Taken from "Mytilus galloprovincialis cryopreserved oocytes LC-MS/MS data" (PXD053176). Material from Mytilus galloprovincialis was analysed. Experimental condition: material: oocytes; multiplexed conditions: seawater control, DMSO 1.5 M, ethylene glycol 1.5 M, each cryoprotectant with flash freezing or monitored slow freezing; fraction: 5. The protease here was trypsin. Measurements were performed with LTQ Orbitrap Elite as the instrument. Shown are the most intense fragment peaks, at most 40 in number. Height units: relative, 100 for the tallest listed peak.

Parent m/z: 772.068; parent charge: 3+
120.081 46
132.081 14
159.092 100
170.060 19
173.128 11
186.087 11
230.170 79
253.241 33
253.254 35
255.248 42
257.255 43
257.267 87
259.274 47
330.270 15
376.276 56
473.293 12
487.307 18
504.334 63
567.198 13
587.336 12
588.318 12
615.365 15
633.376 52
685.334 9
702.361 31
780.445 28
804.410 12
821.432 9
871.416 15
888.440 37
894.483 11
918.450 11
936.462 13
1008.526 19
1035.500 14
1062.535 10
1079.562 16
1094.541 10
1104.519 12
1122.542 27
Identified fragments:
m/z 376.28: y1
m/z 504.33: y2
m/z 633.38: y3
m/z 780.45: y4
m/z 894.48: y5
m/z 1008.53: y6
m/z 1079.56: y7
m/z 888.44: b5
m/z 1035.50: b6
m/z 1122.54: b7
m/z 487.31: y2-NH3
m/z 615.37: y3-H2O
m/z 1062.54: y7-NH3
m/z 588.32: y8-NH3^2
m/z 871.42: b5-NH3
m/z 1104.52: b7-H2O
m/z 1094.54: a7
m/z 186.09: AN internal
m/z 473.29: DK[TMT6plex] internal
m/z 587.34: NDK[TMT6plex] internal
m/z 702.36: NDK[TMT6plex]D internal
m/z 120.08: imm. F
m/z 159.09: imm. W
m/z 230.17: cleaved tag
Best hit: WNDK[TMT6plex]DFSIANNFEQK[TMT6plex], almost certain
Modified residues: a TMT 6/10/11-plex tag on K4 and a TMT 6/10/11-plex tag on K15
Calculated mass: 2313.1795 Da
Backbone bonds with an ion: 10 of 14
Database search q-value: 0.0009
Precursor neutral mass: 2313.182 Da
Order taken from the database: W1-D5